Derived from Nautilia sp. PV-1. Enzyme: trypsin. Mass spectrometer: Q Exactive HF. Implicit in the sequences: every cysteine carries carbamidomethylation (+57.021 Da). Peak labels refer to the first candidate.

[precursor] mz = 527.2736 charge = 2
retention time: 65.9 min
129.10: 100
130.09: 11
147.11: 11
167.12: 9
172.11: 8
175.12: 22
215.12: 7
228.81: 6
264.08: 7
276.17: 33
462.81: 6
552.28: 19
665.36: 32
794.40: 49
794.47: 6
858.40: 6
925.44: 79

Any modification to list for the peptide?
No reportable modification.

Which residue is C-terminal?
R (arginine).

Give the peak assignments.
y1 at 175.12, y2 at 276.17, y4 at 552.28, y5 at 665.36, y6 at 794.40, y7 at 925.44

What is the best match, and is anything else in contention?
KMELFETR - 99%

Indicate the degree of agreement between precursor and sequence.
Calculation gives m/z 527.2735, hence an error of +0.2 ppm.

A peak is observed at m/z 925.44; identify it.
The peak at m/z 925.44 comes from y7, that is, the last 7 residues (MELFETR), charge 1+.